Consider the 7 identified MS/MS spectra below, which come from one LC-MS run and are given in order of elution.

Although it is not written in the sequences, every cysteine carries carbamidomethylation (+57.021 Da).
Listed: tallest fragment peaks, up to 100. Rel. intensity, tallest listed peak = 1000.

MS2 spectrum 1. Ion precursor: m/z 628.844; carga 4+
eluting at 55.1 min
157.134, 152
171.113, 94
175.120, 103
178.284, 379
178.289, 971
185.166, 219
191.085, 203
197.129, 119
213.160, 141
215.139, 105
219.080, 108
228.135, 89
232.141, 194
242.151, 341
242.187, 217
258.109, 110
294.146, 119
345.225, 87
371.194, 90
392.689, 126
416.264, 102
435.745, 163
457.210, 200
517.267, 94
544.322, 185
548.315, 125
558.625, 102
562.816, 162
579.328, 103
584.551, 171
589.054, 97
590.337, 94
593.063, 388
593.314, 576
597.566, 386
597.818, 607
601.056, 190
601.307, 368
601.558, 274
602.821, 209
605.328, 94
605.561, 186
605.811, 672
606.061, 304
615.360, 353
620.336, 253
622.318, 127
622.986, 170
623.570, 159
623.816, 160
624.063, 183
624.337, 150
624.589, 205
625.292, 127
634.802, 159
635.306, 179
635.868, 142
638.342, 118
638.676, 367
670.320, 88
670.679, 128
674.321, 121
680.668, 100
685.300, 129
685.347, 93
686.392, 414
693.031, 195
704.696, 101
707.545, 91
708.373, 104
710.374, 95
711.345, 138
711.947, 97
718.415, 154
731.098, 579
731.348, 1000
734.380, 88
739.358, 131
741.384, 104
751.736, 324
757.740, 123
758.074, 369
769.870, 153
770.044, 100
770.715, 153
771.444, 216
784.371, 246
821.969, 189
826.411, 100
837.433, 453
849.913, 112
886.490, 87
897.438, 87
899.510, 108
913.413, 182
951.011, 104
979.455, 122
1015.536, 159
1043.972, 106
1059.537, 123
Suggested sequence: LQQIEEETGLTIEQVKDINRR
Confidence: 90%
Modifications: none | Share of listed intensity explained: 13% | Residues the ladder does not order: L1-Q2, Q3-I4, G9-L10, E13-R20
Fragment assignments:
- y1, 175.120
- y9^2+, 579.328
- y10^2+, 635.868
- y11^2+, 686.392
- y13^2+, 771.444
- y14^2+, 821.969
- y14^3+, 548.315
- y15^2+, 886.490
- y16^2+, 951.011
- y17^2+, 1015.536
- y19^3+, 757.740
- b2, 242.151
- b6, 741.384
- precursor-H2O^4+, 624.337
- precursor-NH3^4+, 624.589

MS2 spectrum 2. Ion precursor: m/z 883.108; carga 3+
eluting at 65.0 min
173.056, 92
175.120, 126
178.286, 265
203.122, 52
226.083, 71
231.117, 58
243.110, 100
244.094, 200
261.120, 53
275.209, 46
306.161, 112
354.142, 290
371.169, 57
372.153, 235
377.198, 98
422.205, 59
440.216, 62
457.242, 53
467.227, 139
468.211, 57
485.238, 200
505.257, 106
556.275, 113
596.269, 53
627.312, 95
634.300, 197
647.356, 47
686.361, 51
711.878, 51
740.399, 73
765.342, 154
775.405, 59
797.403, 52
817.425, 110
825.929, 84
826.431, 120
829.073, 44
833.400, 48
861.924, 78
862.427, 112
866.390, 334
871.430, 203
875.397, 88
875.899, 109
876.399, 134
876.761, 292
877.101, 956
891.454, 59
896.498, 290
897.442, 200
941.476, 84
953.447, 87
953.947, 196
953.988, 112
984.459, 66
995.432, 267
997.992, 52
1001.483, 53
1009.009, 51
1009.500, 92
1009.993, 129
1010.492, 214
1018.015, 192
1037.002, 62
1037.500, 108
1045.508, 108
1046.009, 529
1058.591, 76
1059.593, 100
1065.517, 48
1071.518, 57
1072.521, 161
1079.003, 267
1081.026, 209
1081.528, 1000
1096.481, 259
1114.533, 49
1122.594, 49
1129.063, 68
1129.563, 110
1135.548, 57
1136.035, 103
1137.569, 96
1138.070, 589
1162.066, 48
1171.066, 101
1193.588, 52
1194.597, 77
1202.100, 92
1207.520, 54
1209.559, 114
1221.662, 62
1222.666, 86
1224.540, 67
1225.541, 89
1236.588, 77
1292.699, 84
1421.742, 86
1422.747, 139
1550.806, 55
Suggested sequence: QNQLEQLAEQYDELKHEFEKK
Confidence: 99%
Modifications: none | Share of listed intensity explained: 21% | Residues the ladder does not order: Q1-N2, L4-E5, Q10-K15, H16-E19
Fragment assignments:
- y2, 275.209
- y6, 817.425
- y12^2+, 797.403
- y13^2+, 861.924
- y14^2+, 897.442
- y15^2+, 953.988
- y16^2+, 1018.015
- b2, 243.110
- b3, 371.169
- y16-H2O^2+, 1009.009
- y16-NH3^2+, 1009.500
- y19-NH3^2+, 1194.597
- b2-NH3, 226.083
- b3-NH3, 354.142
- b4-NH3, 467.227
- b5-NH3, 596.269
- b9-NH3, 1037.500
- precursor-H2O^3+, 877.101
- y13^2+ M+1, 862.427
Another precursor seems to contribute: DGAQLAALRPEVAEQTETMEQAMR (3+, m/z 882.43): b2 173.056, y1 175.120, b3 244.094, y2 306.161, b4 372.153, y3 377.198, b5 485.238, y4 505.257, b6 556.275, b7 627.312, y5 634.300, b8 740.399, y6 765.342, y7 866.390, b9 896.498, y8 995.432, y9 1096.481, b11 1122.594, b12 1221.662, y10 1224.540, b13 1292.699, b14 1421.742

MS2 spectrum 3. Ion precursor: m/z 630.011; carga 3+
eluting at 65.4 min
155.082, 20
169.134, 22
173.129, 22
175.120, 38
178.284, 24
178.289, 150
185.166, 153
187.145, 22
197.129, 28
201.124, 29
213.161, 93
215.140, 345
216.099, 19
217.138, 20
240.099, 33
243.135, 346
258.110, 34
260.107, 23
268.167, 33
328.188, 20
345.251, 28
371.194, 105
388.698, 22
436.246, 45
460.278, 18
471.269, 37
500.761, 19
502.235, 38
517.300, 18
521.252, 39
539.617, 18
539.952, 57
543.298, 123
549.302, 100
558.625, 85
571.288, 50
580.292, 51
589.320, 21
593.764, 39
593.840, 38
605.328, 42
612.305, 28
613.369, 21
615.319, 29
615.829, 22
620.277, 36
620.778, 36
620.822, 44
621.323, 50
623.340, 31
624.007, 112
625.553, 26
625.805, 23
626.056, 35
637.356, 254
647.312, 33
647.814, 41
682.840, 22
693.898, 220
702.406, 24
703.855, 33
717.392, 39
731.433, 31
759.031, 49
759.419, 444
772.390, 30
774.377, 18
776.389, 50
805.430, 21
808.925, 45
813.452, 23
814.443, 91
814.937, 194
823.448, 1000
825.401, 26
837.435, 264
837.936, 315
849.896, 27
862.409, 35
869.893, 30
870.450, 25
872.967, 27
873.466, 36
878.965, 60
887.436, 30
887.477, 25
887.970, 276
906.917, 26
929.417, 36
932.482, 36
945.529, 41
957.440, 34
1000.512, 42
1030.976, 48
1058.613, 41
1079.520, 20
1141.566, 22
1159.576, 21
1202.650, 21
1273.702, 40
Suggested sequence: LEQMISQIDKLEDVVK
Confidence: 99%
Modifications: none | Share of listed intensity explained: 56% | Residues the ladder does not order: D9-K10, V14-K16
Fragment assignments:
- y3, 345.251
- y3^2+, 173.129
- y4, 460.278
- y5, 589.320
- y6, 702.406
- y8, 945.529
- y9, 1058.613
- y10^2+, 593.840
- y11, 1273.702
- y11^2+, 637.356
- y12^2+, 693.898
- y13^2+, 759.419
- y14^2+, 823.448
- y14^3+, 549.302
- y15^2+, 887.970
- b2, 243.135
- b3, 371.194
- b4, 502.235
- b5, 615.319
- b13^2+, 772.390
- y14-H2O^2+, 814.443
- y14-NH3^2+, 814.937
- y15-H2O^2+, 878.965
- a2, 215.140
- precursor-H2O^3+, 624.007
- int IS, 201.124
- int SQ, 216.099
- int EQ-H2O, 240.099
- int EQ, 258.110
- int QM, 260.107

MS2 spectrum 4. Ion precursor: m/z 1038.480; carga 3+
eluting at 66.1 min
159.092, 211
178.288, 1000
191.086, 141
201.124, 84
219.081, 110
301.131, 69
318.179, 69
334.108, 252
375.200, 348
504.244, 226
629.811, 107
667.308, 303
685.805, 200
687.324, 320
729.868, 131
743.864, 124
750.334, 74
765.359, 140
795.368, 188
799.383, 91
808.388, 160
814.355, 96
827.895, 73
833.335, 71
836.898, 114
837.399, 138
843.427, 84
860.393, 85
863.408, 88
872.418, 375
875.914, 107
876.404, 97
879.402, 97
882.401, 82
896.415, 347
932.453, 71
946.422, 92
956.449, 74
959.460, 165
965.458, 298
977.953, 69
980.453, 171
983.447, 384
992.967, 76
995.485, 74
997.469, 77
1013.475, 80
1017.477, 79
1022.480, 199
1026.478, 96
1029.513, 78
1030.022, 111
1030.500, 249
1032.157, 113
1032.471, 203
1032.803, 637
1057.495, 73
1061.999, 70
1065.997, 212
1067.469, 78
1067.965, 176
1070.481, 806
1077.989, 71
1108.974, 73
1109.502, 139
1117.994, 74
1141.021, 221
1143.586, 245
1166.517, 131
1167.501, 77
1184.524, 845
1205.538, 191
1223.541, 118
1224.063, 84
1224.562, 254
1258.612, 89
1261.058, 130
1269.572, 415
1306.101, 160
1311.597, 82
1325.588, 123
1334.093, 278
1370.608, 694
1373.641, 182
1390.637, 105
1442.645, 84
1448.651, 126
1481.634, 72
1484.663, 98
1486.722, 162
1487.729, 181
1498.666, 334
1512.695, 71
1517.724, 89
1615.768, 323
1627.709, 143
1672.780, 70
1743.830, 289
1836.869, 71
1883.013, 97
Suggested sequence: FGSSISGSHVAIDDIEGAWNSSTQYEGGNK
Confidence: 99%
Modifications: none | Share of listed intensity explained: 63% | Residues the ladder does not order: F1-I5, S6-H9, G28-K30
Fragment assignments:
- y3, 318.179
- y4, 375.200
- y5, 504.244
- y6, 667.308
- y7, 795.368
- y8, 896.415
- y9, 983.447
- y10, 1070.481
- y11, 1184.524
- y12, 1370.608
- y12^2+, 685.805
- y14, 1498.666
- y15, 1627.709
- y15^2+, 814.355
- y20^2+, 1077.989
- y25^2+, 1311.597
- b9, 860.393
- b10, 959.460
- b11, 1030.500
- b12, 1143.586
- b13, 1258.612
- b13^2+, 629.811
- b14, 1373.641
- b14^2+, 687.324
- b15, 1486.722
- b15^2+, 743.864
- b16, 1615.768
- b16^2+, 808.388
- b17, 1672.780
- b17^2+, 836.898
- b18, 1743.830
- b18^2+, 872.418
- b19^2+, 965.458
- b20^2+, 1022.480
- b21^2+, 1065.997
- b22^2+, 1109.502
- b24^2+, 1224.063
- y11-H2O, 1166.517
- y11-NH3, 1167.501
- y14-NH3, 1481.634
- b16-H2O^2+, 799.383
- b17-H2O^2+, 827.895
- b18-H2O^2+, 863.408
- b19-H2O^2+, 956.449
- b20-H2O^2+, 1013.475
- precursor-H2O^3+, 1032.471
- precursor-NH3^3+, 1032.803
- int SI, 201.124
- int WN, 301.131
- imm(W), 159.092
- b17^2+ M+1, 837.399
- b15 M+1, 1487.729

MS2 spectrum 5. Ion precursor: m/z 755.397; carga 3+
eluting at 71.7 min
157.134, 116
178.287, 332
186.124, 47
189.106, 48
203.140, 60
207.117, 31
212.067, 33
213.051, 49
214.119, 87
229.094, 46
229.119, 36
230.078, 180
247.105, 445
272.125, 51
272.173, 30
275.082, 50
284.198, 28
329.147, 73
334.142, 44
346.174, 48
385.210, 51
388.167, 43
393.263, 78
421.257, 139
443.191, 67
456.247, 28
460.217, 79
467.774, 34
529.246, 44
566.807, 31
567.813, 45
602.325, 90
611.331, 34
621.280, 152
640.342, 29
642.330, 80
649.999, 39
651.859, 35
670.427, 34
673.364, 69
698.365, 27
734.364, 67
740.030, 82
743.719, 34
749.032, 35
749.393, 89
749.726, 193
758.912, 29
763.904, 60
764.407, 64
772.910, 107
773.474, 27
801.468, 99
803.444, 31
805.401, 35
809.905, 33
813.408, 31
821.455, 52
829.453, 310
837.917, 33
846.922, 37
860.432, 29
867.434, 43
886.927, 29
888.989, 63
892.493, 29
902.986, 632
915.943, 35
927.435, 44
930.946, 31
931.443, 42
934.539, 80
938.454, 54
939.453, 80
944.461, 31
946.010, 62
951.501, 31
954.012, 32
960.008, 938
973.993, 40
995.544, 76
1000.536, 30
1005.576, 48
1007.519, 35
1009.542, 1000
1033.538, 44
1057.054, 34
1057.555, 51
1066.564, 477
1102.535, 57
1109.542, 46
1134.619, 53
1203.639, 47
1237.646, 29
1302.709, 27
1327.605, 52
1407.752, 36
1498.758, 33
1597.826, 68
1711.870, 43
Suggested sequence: LIGHPTTTLAESVSHLFNVNN
Confidence: 99%
Modifications: none | Share of listed intensity explained: 66% | Residues the ladder does not order: L1-G3, P5-T8
Fragment assignments:
- y2, 247.105
- y3, 346.174
- y4, 460.217
- y8, 944.461
- b3, 284.198
- b4, 421.257
- b8, 821.455
- b9, 934.539
- b9^2+, 467.774
- b10, 1005.576
- b11, 1134.619
- b11^2+, 567.813
- b12^2+, 611.331
- b14, 1407.752
- b15^2+, 772.910
- b16^2+, 829.453
- b17^2+, 902.986
- b18^2+, 960.008
- b19^2+, 1009.542
- b20^2+, 1066.564
- y2-H2O, 229.094
- y2-NH3, 230.078
- y3-NH3, 329.147
- y4-NH3, 443.191
- y8-NH3, 927.435
- b8-H2O, 803.444
- b12-H2O, 1203.639
- b12-H2O^2+, 602.325
- b13-H2O, 1302.709
- b13-H2O^2+, 651.859
- b15-H2O^2+, 763.904
- b18-NH3^2+, 951.501
- b19-H2O^2+, 1000.536
- b20-H2O^2+, 1057.555
- a4, 393.263
- precursor-H2O^3+, 749.393
- precursor-NH3^3+, 749.726
- int NV-CO, 186.124
- int NV, 214.119
- b15-H2O^2+ M+1, 764.407

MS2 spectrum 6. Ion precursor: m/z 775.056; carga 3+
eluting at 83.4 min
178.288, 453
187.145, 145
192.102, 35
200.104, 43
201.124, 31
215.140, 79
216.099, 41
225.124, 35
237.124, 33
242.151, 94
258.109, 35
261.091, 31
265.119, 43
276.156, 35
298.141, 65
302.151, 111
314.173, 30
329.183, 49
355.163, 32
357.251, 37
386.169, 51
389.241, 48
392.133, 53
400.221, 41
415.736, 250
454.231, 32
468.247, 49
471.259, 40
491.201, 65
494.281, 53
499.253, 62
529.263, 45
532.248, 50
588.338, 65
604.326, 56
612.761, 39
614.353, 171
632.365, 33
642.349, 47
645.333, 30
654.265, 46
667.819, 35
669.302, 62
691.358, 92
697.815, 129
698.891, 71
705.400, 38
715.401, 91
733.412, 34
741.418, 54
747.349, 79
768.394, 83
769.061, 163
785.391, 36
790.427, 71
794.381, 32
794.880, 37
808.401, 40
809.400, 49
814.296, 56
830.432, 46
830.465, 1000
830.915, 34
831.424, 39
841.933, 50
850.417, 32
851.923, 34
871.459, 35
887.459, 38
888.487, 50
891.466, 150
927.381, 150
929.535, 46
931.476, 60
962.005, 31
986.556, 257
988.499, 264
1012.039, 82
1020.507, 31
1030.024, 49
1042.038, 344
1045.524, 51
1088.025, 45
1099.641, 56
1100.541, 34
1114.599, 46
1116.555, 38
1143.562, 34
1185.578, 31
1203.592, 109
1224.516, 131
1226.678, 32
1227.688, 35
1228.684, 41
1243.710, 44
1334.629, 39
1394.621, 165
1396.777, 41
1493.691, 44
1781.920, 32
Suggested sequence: MEMVYCLPAELGVPTTSSPLK
Confidence: 99%
Modifications: only the fixed ones | Share of listed intensity explained: 38% | Residues the ladder does not order: M1-E2, P8-A9, T16-S18, P19-K21
Fragment assignments:
- y3, 357.251
- y6, 632.365
- y7, 733.412
- y8, 830.465
- y8^2+, 415.736
- y9, 929.535
- y10, 986.556
- y11, 1099.641
- y12, 1228.684
- y14, 1396.777
- y14^2+, 698.891
- b2, 261.091
- b3, 392.133
- b4, 491.201
- b5, 654.265
- b6, 814.296
- b7, 927.381
- b10, 1224.516
- b12, 1394.621
- b13, 1493.691
- y6-H2O, 614.353
- y7-H2O, 715.401
- int PAE, 298.141
- int AEL, 314.173
- int PAELG, 468.247
Another precursor seems to contribute: TLNAEIVFVMSQGTDTPEQLK (3+, m/z 774.40): b2 215.140, b3 329.183, b4 400.221, b5 529.263, b6 642.349, b7 741.418, y7 830.432, b8 888.487, y8 931.476, y9 988.499, y10 1116.555, y11 1203.592, y12 1334.629

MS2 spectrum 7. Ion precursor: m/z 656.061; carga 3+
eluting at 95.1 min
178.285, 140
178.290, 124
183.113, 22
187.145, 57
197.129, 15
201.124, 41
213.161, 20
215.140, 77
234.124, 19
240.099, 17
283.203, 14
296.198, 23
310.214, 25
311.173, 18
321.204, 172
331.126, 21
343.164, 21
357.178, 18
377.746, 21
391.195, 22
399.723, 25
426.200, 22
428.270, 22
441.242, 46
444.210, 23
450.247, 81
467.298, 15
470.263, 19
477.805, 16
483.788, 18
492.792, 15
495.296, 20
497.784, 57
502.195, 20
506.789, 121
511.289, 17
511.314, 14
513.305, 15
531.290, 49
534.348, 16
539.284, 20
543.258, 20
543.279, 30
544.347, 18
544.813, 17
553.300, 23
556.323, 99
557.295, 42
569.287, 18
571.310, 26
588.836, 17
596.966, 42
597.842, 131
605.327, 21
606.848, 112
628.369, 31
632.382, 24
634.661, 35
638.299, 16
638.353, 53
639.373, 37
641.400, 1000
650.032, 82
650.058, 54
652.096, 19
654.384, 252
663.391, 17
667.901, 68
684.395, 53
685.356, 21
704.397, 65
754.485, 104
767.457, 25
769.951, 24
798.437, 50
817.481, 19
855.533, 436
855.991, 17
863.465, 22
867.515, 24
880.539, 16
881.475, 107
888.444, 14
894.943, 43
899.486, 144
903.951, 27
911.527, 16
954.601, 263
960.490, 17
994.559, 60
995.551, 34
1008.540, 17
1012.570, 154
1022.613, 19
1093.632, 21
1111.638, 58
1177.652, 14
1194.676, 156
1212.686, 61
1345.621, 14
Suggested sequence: LTLDQINTLVTLPGVGALK
Confidence: 99%
Modifications: none | Share of listed intensity explained: 58% | Residues the ladder does not order: L1-T2, L3-Q5, G14-K19
Fragment assignments:
- y6, 544.347
- y7, 641.400
- y7^2+, 321.204
- y8, 754.485
- y8^2+, 377.746
- y9, 855.533
- y9^2+, 428.270
- y10, 954.601
- y10^2+, 477.805
- y11^2+, 534.348
- b2, 215.140
- b5, 571.310
- b6, 684.395
- b7, 798.437
- b8, 899.486
- b9, 1012.570
- b10, 1111.638
- b11, 1212.686
- y17-H2O^2+, 867.515
- b2-H2O, 197.129
- b3-H2O, 310.214
- b5-H2O, 553.300
- b8-H2O, 881.475
- b9-H2O, 994.559
- b9-NH3, 995.551
- b10-H2O, 1093.632
- b11-H2O, 1194.676
- a2, 187.145
- precursor-H2O^3+, 650.058
- int VT-H2O, 183.113
- int VT, 201.124
- int LV, 213.161
- int PGVG, 311.173
- int LDQ, 357.178
- int LDQI, 470.263
- int PGVGAL, 495.296

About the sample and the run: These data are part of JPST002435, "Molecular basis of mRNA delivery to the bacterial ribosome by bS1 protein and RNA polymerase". Sample source (organism): Escherichia coli. The sample: fraction: peptide SEC fraction 8. Enzymatic digestion was performed using trypsin. Setup: Orbitrap Fusion Lumos, HCD.